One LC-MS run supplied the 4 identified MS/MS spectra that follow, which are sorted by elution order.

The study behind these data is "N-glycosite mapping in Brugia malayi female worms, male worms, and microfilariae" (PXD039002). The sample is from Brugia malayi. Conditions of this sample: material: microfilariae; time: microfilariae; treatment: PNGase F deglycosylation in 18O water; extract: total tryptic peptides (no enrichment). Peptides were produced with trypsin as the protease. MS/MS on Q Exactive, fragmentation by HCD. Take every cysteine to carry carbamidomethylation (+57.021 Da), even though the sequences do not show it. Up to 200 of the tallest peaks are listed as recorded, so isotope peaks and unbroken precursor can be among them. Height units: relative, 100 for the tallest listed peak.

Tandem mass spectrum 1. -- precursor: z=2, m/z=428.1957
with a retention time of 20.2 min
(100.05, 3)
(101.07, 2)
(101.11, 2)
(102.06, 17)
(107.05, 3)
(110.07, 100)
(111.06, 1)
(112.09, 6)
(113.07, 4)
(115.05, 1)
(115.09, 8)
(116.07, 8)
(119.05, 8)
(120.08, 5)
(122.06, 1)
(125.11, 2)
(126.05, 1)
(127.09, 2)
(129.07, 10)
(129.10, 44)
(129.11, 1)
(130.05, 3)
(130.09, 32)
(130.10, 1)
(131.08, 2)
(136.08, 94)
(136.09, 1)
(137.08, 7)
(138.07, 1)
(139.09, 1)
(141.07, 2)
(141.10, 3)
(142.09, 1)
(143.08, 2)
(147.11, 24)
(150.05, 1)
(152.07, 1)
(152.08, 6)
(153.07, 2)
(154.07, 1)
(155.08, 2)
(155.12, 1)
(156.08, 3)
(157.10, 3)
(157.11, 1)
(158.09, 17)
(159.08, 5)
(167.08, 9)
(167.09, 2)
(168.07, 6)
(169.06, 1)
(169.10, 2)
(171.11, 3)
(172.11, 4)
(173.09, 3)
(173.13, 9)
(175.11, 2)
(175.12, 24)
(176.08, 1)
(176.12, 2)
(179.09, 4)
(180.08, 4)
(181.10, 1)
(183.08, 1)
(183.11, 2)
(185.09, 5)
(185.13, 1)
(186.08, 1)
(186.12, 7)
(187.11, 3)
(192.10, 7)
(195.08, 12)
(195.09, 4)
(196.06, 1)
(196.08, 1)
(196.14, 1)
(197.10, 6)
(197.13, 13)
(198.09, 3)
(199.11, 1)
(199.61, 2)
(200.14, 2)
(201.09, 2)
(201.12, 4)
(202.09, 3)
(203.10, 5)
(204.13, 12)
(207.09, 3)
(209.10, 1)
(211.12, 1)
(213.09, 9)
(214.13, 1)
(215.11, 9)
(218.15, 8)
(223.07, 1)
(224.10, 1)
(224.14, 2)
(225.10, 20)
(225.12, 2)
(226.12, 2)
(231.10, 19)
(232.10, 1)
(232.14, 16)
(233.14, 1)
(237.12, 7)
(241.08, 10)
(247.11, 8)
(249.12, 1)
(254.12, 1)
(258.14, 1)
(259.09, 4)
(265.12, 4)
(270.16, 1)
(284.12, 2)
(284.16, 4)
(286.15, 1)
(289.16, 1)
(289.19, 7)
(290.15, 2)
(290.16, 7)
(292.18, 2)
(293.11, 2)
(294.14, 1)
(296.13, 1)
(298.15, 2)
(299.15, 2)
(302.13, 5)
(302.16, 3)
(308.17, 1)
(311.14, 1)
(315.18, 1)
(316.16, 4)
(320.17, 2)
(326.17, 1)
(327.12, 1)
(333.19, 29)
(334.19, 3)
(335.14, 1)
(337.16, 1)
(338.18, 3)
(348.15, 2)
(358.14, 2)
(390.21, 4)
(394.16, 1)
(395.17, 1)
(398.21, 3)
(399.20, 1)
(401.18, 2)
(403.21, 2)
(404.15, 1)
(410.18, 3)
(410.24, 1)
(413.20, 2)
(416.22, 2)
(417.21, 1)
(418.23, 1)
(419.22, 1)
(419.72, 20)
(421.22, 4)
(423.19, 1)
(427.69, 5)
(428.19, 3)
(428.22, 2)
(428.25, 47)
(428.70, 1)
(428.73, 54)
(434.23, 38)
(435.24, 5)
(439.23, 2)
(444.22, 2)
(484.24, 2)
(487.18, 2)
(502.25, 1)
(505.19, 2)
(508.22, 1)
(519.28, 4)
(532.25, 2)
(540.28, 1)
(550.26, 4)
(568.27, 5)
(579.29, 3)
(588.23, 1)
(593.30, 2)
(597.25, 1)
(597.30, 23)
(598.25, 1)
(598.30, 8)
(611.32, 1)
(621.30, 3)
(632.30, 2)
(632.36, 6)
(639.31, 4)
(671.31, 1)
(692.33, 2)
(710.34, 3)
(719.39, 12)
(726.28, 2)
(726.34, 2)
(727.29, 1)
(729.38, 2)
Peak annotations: 175.12 is y1 +R | 232.14 is y2 +G | 333.19 is y3 +T | 434.23 is y4 +T | 597.30 is y5 +Y | 299.15 is y5^2+ | 726.34 is y6 +E | 259.09 is b2 +EE | 157.11 is y1-H2O | 158.09 is y1-NH3 | 214.13 is y2-H2O | 215.11 is y2-NH3 | 315.18 is y3-H2O | 316.16 is y3-NH3 | 416.22 is y4-H2O | 417.21 is y4-NH3 | 579.29 is y5-H2O | 290.15 is y5-H2O^2+ | 241.08 is b2-H2O | 404.15 is b3-H2O | 505.19 is b4-H2O | 102.06 is a1 | 231.10 is a2 | 394.16 is a3 | 423.19 is internal YTTG | 112.09 is immonium R-NH3 | 136.08 is immonium Y | 137.08 is immonium Y M+1 | 176.12 is y1 M+1 | 232.10 is a2 M+1 | 233.14 is y2 M+1 | 334.19 is y3 M+1 | 435.24 is y4 M+1 | 598.30 is y5 M+1
Top hit: EEYTTGR
Estimated confidence: near certain, 98%
PTMs: none
Observed mass: 854.377 Da
Stretches of unproven order: none
Likely interfering peptide: HSITEAAK, charge 2, m/z 428.73; its peaks: 147.11 is y1 | 218.15 is y2 | 225.10 is b2 | 289.19 is y3 | 338.18 is b3 | 418.23 is y4 | 439.23 is b4 | 519.28 is y5 | 568.27 is b5 | 632.36 is y6 | 639.31 is b6 | 710.34 is b7 | 719.39 is y7

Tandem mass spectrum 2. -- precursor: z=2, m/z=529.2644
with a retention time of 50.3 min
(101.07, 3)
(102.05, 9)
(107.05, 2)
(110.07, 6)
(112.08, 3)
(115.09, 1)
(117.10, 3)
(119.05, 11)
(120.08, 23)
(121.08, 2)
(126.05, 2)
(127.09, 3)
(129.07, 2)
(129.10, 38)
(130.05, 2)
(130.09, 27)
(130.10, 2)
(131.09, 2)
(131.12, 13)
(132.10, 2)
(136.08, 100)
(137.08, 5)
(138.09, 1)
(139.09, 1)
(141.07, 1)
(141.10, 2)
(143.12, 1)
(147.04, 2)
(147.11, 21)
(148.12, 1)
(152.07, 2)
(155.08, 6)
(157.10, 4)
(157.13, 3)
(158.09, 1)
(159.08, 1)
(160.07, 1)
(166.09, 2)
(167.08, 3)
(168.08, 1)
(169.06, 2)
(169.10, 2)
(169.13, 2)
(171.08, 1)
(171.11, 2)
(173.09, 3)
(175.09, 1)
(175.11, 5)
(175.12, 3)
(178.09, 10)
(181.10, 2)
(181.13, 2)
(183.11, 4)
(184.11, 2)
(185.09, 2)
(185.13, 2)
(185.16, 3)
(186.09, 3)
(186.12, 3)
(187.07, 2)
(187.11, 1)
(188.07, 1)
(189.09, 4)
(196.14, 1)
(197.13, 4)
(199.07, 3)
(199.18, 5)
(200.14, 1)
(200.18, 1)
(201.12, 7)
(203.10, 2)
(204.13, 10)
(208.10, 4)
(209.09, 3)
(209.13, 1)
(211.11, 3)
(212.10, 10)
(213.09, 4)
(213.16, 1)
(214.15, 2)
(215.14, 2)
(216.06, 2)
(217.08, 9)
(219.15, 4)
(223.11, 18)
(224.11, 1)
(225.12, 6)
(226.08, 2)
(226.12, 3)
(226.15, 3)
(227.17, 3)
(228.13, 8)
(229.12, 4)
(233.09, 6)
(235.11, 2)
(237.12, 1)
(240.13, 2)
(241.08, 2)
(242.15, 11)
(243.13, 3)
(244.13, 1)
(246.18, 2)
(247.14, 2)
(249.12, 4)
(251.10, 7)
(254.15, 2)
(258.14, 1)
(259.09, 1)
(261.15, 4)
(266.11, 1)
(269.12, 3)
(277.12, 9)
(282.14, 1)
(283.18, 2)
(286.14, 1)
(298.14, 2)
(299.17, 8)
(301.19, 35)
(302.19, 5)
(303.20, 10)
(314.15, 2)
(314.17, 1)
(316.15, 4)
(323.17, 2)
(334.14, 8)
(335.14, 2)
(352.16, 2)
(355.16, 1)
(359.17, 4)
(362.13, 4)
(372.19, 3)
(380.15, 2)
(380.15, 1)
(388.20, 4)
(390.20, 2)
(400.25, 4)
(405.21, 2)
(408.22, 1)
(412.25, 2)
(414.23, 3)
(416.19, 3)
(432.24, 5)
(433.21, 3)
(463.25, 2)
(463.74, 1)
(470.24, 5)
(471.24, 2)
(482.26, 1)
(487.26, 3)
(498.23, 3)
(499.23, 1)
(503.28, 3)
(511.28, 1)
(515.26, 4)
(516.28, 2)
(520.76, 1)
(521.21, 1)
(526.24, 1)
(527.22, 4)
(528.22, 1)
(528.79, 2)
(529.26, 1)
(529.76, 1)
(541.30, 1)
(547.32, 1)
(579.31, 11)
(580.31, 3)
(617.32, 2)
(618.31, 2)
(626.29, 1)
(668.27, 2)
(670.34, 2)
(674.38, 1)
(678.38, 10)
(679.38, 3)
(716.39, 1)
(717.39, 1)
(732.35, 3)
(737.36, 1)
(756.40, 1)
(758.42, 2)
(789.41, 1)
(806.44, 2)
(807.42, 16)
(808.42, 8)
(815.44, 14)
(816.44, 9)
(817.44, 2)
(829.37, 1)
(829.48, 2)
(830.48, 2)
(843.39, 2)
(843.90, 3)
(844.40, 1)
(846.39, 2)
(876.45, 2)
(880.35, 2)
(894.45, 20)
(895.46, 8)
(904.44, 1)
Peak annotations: 147.11 is y1 +K | 246.18 is y2 +V | 303.20 is y3 +G | 432.24 is y4 +E | 579.31 is y5 +F | 678.38 is y6 +V | 807.42 is y7 +E | 894.45 is y8 +S | 251.10 is b2 +YS | 380.15 is b3 +E | 129.10 is y1-H2O | 130.09 is y1-NH3 | 414.23 is y4-H2O | 789.41 is y7-H2O | 876.45 is y8-H2O | 233.09 is b2-H2O | 362.13 is b3-H2O | 223.11 is a2 | 529.26 is precursor^2+ | 286.14 is internal EGV | 298.14 is internal SEV-H2O | 316.15 is internal SEV | 334.14 is internal FEG | 433.21 is internal VFEG | 102.05 is immonium E | 120.08 is immonium F | 136.08 is immonium Y | 121.08 is immonium F M+1 | 130.10 is y1-H2O M+1 | 131.09 is y1-NH3 M+1 | 137.08 is immonium Y M+1 | 148.12 is y1 M+1 | 224.11 is a2 M+1 | 529.76 is precursor^2+ M+1 | 580.31 is y5 M+1 | 679.38 is y6 M+1 | 808.42 is y7 M+1 | 895.46 is y8 M+1
Top hit: YSEVFEGVK
Estimated confidence: near certain, 98%
PTMs: none
Taxon: Brugia malayi
Observed mass: 1056.514 Da
Stretches of unproven order: none
Likely interfering peptide: IQGPNFVPGK, charge 2, m/z 528.80; its peaks: 204.13 is y2 | 242.15 is b2 | 299.17 is b3 | 301.19 is y3 | 400.25 is y4 | 547.32 is y5 | 756.40 is b7 | 758.42 is y7 | 815.44 is y8

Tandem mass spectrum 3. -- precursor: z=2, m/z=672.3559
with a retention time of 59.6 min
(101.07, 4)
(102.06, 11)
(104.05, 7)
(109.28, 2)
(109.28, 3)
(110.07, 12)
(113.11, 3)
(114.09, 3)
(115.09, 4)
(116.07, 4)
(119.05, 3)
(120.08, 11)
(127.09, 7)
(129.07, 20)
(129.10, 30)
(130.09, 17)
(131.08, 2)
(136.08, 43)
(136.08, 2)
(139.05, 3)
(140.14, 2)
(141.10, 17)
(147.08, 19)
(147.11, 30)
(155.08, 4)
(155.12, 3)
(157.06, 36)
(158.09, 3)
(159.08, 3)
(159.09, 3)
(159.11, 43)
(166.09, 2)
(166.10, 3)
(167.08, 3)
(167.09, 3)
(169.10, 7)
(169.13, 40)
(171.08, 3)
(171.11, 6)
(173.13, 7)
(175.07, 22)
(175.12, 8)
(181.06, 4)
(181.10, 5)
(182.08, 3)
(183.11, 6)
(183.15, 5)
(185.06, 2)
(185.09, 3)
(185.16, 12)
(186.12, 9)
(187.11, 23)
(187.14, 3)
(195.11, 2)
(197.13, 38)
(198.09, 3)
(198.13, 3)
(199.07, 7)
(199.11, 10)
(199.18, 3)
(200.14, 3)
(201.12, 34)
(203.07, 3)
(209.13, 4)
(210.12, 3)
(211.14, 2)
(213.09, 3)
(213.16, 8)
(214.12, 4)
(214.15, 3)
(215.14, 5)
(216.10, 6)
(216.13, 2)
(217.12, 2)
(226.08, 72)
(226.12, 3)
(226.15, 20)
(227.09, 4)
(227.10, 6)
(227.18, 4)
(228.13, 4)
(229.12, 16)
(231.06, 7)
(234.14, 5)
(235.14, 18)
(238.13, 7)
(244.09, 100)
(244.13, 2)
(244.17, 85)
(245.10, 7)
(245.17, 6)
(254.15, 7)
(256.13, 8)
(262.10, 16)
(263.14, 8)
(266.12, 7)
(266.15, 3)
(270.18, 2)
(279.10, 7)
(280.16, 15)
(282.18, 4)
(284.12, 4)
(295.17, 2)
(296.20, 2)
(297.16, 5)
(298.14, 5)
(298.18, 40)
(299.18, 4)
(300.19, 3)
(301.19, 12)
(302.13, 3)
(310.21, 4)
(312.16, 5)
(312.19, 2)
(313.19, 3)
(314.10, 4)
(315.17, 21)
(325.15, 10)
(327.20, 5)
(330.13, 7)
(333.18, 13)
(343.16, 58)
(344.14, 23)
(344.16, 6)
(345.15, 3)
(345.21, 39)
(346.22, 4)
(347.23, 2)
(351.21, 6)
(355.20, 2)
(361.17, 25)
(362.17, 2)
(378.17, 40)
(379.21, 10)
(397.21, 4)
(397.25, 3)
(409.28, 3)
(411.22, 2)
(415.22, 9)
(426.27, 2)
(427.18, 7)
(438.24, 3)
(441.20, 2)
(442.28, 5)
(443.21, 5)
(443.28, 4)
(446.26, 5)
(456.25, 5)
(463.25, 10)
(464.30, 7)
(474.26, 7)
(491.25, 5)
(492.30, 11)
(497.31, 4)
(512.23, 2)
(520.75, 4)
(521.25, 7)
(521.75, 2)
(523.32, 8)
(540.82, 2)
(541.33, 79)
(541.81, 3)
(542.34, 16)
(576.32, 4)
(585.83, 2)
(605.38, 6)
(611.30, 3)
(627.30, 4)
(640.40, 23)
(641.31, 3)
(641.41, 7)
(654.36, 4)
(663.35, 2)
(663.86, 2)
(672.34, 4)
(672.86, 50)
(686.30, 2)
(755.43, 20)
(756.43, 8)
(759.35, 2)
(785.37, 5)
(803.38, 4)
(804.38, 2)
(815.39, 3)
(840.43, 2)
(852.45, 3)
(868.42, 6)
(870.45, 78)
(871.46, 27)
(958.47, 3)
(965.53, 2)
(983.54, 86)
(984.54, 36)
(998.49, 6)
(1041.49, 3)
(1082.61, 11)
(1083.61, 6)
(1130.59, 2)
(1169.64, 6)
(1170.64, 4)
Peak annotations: 147.11 is y1 +K | 244.17 is y2 +P | 345.21 is y3 +T | 541.33 is y5 +PV | 640.40 is y6 +V | 755.43 is y7 +D | 870.45 is y8 +D | 983.54 is y9 +I | 1082.61 is y10 +V | 541.81 is y10^2+ | 1169.64 is y11 +S | 175.07 is b2 +SS | 262.10 is b3 +S | 361.17 is b4 +V | 474.26 is b5 +I | 803.38 is b8 +DDV | 129.10 is y1-H2O | 130.09 is y1-NH3 | 226.15 is y2-H2O | 327.20 is y3-H2O | 426.27 is y4-H2O | 523.32 is y5-H2O | 312.19 is y6-NH3^2+ | 852.45 is y8-H2O | 965.53 is y9-H2O | 576.32 is y11-H2O^2+ | 157.06 is b2-H2O | 244.09 is b3-H2O | 343.16 is b4-H2O | 456.25 is b5-H2O | 686.30 is b7-H2O | 785.37 is b8-H2O | 147.08 is a2 | 333.18 is a4 | 446.26 is a5 | 663.35 is precursor-H2O^2+ | 159.11 is internal SV-CO | 169.10 is internal SV-H2O | 169.13 is internal VP-CO | 171.11 is internal TP-CO | 173.13 is internal VT-CO | 181.10 is internal TP-H2O | 183.11 is internal VT-H2O | 185.16 is internal VI-CO | 187.11 is internal SV | 197.13 is internal VP | 199.11 is internal TP | 201.12 is internal VT | 203.07 is internal DD-CO | 213.16 is internal VI | 229.12 is internal ID | 231.06 is internal DD | 280.16 is internal PVT-H2O | 282.18 is internal SVI-H2O | 296.20 is internal VPV | 298.18 is internal PVT | 300.19 is internal SVI | 312.16 is internal DVP | 330.13 is internal DDV | 344.14 is internal IDD | 397.25 is internal VPVT | 411.22 is internal DVPV | 415.22 is internal SVID | 427.18 is internal DDVP | 443.21 is internal VIDD | 198.13 is internal VP M+1 | 245.10 is b3-H2O M+1 | 245.17 is y2 M+1 | 299.18 is internal PVT M+1 | 344.16 is b4-H2O M+1 | 345.15 is internal IDD M+1 | 346.22 is y3 M+1 | 362.17 is b4 M+1 | 542.34 is y5 M+1 | 641.41 is y6 M+1 | 756.43 is y7 M+1 | 804.38 is b8 M+1 | 871.46 is y8 M+1 | 984.54 is y9 M+1 | 1083.61 is y10 M+1 | 1170.64 is y11 M+1
Top hit: SSSVIDDVPVTPK
Estimated confidence: near certain, 99%
PTMs: none
Taxon: Brugia malayi
Observed mass: 1342.697 Da
Stretches of unproven order: P9-V10

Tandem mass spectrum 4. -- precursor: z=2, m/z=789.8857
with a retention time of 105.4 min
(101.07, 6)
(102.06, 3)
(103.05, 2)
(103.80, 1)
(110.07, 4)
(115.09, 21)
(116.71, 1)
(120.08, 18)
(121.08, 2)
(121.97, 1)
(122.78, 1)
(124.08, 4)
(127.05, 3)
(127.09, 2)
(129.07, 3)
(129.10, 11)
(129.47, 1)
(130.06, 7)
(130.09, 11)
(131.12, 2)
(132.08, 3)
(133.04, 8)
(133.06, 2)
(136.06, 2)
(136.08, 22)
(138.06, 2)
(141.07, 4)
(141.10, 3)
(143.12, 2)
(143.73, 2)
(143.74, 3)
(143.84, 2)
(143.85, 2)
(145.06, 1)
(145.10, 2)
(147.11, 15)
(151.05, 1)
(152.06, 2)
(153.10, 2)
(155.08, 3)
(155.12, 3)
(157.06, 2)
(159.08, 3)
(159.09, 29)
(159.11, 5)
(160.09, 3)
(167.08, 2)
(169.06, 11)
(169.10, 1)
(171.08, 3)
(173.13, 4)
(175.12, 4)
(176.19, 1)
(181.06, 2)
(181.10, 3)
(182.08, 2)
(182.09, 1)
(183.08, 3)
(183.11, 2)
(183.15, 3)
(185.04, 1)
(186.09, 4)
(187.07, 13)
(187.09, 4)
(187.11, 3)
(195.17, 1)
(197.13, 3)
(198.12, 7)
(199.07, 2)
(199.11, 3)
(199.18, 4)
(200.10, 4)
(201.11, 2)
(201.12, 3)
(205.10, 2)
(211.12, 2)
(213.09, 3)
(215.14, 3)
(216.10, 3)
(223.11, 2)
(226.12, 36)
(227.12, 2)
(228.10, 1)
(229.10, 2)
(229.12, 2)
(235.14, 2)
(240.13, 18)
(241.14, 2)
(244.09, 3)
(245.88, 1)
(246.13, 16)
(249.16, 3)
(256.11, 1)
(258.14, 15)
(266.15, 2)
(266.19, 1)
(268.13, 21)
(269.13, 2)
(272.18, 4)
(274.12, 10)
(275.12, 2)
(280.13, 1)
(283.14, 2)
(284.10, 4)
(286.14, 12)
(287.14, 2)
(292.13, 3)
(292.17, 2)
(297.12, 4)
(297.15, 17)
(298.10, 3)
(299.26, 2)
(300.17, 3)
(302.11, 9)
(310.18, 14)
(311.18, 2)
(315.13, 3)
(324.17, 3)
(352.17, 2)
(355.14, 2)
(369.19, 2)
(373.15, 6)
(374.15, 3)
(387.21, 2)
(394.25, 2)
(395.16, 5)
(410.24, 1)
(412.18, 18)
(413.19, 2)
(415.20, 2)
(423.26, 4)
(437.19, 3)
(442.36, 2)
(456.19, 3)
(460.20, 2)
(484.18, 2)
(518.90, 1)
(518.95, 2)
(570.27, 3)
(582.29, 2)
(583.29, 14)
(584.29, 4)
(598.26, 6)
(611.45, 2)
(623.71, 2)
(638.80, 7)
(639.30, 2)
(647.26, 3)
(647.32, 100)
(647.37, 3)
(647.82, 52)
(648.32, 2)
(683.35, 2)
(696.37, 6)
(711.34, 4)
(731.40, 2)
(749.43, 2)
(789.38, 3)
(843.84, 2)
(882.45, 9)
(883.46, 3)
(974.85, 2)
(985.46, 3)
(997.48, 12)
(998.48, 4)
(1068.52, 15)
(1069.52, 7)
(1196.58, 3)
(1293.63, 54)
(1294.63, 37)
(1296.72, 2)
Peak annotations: 147.11 is y1 +K | 310.18 is y2 +Y | 423.26 is y3 +L | 583.29 is y4 +C | 696.37 is y5 +I | 882.45 is y6 +W | 997.48 is y7 +D | 1068.52 is y8 +A | 1196.58 is y9 +Q | 1293.63 is y10 +P | 647.32 is y10^2+ | 187.07 is b2 +[Acetyl]-GS | 286.14 is b3 +V | 582.29 is b6 +PQA | 129.10 is y1-H2O | 130.09 is y1-NH3 | 292.17 is y2-H2O | 638.80 is y10-NH3^2+ | 169.06 is b2-H2O | 268.13 is b3-H2O | 159.08 is a2 | 258.14 is a3 | 159.11 is internal SV-CO | 169.10 is internal SV-H2O | 187.11 is internal SV | 197.13 is internal VP | 198.12 is internal PQ-CO | 200.10 is internal QA | 226.12 is internal PQ | 246.13 is internal IC-CO | 272.18 is internal WI-CO | 274.12 is internal IC | 297.15 is internal PQA | 300.17 is internal WI | 302.11 is internal DW | 315.13 is internal QAD | 373.15 is internal ADW | 387.21 is internal ICL | 412.18 is internal PQAD | 415.20 is internal DWI | 437.19 is internal CLY | 460.20 is internal WIC | 598.26 is internal PQADW | 711.34 is internal PQADWI | 101.07 is immonium Q | 133.04 is immonium C(cam) | 136.08 is immonium Y | 159.09 is immonium W | 160.09 is immonium W M+1 | 227.12 is internal PQ M+1 | 269.13 is b3-H2O M+1 | 275.12 is internal IC M+1 | 287.14 is b3 M+1 | 311.18 is y2 M+1 | 374.15 is internal ADW M+1 | 413.19 is internal PQAD M+1 | 584.29 is y4 M+1 | 647.82 is y10^2+ M+1 | 648.32 is y10^2+ M+2 | 883.46 is y6 M+1 | 998.48 is y7 M+1 | 1069.52 is y8 M+1 | 1294.63 is y10 M+1
Top hit: [Acetyl]-GSVPQADWICLYK
Estimated confidence: near certain, 99%
PTMs: acetylation on the N-terminus
Taxon: Brugia malayi
Observed mass: 1577.757 Da
Stretches of unproven order: G1-S2